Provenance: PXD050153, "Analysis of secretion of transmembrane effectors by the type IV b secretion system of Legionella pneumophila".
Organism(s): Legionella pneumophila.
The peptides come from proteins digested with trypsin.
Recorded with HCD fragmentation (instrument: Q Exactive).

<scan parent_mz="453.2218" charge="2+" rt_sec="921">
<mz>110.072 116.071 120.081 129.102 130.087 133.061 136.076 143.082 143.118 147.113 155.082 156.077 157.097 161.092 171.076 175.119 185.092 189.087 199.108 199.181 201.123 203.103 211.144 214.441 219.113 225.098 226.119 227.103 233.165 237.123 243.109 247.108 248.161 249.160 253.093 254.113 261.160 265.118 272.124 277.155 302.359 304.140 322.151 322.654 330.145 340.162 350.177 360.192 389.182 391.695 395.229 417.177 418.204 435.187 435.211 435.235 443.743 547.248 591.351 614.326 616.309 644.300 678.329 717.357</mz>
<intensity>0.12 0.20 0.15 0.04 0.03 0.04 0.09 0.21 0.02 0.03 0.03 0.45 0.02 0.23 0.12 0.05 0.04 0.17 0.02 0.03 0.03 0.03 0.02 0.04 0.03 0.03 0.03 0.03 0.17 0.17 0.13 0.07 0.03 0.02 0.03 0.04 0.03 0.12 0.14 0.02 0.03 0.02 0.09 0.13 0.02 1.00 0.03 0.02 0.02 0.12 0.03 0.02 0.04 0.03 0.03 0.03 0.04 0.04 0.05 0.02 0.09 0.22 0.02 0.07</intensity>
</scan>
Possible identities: {"STTYIPSH": 0.99}
Modifications: none
Formula: C40H60N10O14
Calculated mass: 904.4290 Da
Explained intensity: 60%
Observed mass: 904.429 Da
Specificity: one end was not made by the enzyme
Order taken from the database: S1-T2, Y4-I5
Ions assigned:
immonium H	110.072
immonium Y	136.076
y1	156.077
int PS-CO	157.097
a2	161.092
b2-H2O	171.076
int PS	185.092
b2	189.087
int TT	203.103
int IP	211.144
y2-H2O	225.098
int TY-CO	237.123
y2	243.109
int TY-H2O	247.108
int YI-CO	249.160
int TY	265.118
b3-H2O	272.124
int YI	277.155
y3-H2O	322.151
y3	340.162
y6-H2O(2+)	350.177
b4-H2O	435.187
y4-H2O	435.235
y5	616.309
y6	717.357